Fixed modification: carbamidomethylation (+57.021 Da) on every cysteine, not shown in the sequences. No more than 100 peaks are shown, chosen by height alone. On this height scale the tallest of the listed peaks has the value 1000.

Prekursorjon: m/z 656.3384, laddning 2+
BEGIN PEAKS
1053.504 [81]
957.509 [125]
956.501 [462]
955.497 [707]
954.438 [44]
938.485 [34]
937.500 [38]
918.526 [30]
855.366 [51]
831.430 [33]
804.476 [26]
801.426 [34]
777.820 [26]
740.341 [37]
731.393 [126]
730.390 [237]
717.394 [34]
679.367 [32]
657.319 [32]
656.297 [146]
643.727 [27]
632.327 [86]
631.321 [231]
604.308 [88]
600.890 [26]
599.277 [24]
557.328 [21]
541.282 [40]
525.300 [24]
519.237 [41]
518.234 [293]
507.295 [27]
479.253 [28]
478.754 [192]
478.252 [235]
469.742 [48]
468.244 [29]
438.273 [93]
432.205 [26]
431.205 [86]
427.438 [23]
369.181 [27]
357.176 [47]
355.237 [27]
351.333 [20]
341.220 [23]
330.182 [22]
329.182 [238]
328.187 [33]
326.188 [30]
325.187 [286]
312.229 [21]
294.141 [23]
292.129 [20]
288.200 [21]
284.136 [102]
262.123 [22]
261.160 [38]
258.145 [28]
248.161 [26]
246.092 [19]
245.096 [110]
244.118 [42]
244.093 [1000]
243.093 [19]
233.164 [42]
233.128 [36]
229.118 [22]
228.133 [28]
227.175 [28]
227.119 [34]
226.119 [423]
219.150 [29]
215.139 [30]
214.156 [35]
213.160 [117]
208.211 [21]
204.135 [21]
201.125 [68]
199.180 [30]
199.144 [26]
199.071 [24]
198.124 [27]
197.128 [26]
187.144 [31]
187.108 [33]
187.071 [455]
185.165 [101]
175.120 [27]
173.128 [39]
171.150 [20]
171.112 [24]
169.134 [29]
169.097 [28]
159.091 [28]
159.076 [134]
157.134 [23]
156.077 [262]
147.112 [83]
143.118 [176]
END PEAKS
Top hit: DAGIPQVLSFGAH (secure)
Modified residues: none
Monoisotopic mass: 1310.6619 Da
Precursor error: +0.3 ppm
Bond coverage: 9 of 12
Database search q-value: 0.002
Species: Bdellovibrio bacteriovorus
Cleavage: one end was not made by the enzyme
Order not shown by the fragments: D1-A2, P5-Q6, G11-A12
Assignments: 244.093 = b3, 955.497 = y9, 956.501 = y9+i, 187.071 = b2, 226.119 = PQ internal, 518.234 = y5, 325.187 = PQV internal, 156.077 = y1, 329.182 = a4, 730.390 = y7, 478.252 = y9^2, 631.321 = y6, 478.754 = y9^2+i, 143.118 = GI-CO internal, 159.076 = a2, 731.393 = y7+i, 957.509 = y9+2i, 213.160 = VL internal, 245.096 = b3+i, 284.136 = y3, 185.165 = VL-CO internal, 438.273 = IPQV internal, 632.327 = y6+i, 431.205 = y4, 201.125 = LS internal, 469.742 = y9-NH3^2, 357.176 = b4, 519.237 = y5+i, 173.128 = LS-CO internal, 937.500 = y9-H2O, 938.485 = y9-NH3, 326.188 = PQV internal+i, 479.253 = y9^2+2i, 228.133 = QV internal, 198.124 = PQ-CO internal, 432.205 = y4+i, 525.300 = PQVLS internal, 171.112 = GI internal, 341.220 = QVL internal, 330.182 = a4+i, 292.129 = SFG internal

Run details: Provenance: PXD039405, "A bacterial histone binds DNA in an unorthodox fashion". Conditions of this sample: organism: Bdellovibrio bacteriovorus; material: cells; extract: whole cell extract; method: Q Exactive, HCD, 120 min gradient. Protease: trypsin. Frag. method: HCD.